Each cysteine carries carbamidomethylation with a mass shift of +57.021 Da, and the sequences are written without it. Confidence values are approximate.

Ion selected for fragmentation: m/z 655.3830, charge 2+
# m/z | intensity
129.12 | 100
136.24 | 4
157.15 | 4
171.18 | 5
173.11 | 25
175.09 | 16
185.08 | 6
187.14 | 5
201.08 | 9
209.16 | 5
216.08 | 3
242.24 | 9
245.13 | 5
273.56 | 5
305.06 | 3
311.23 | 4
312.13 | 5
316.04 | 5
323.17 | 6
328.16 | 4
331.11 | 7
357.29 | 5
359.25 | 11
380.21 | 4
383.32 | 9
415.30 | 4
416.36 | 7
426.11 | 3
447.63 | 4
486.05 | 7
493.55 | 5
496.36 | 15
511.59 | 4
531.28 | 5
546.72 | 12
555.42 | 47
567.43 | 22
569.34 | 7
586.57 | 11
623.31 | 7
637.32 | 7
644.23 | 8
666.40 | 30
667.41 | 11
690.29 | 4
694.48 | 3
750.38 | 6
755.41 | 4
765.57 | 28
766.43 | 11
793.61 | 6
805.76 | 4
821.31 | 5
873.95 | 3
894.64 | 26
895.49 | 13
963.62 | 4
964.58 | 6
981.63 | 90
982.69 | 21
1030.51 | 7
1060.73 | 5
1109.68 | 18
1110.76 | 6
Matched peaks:
175.09	y1 +R
359.25	y3 +AL
496.36	y4 +H
567.43	y5 +A
666.40	y6 +V
765.57	y7 +V
383.32	y7++
894.64	y8 +E
981.63	y9 +S
1109.68	y10 +K
555.42	y10++
201.08	b2 +SL
416.36	b4 +KS
644.23	b6 +EV
157.15	y1-H2O
963.62	y9-H2O
964.58	y9-NH3
311.23	b3-H2O
312.13	b3-NH3
173.11	a2
667.41	y6 iso1
766.43	y7 iso1
895.49	y8 iso1
982.69	y9 iso1
1110.76	y10 iso1
Assignment: SLKSEVVAHALR (99%)
Calculated monoisotopic mass: 1308.7514 Da
Backbone bonds with an ion: 9 of 11
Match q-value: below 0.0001
Protein: Tyrosine-protein kinase PtkA (MSMEG_4308, A0R097)
Residues: 154-165
Observed mass: 1308.751 Da
Order not shown by the fragments: S1-L2, A10-L11

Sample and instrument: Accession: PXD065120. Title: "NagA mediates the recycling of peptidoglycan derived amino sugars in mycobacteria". Species sampled: Mycolicibacterium smegmatis. Experimental condition: material: whole cells; medium: Middlebrook 7H9; time: mid-exponential phase (OD600 0.8); genotype: wild type. Protease used: trypsin. Recorded on Orbitrap Fusion. MS2 resolution: low (0.5 m/z tolerance).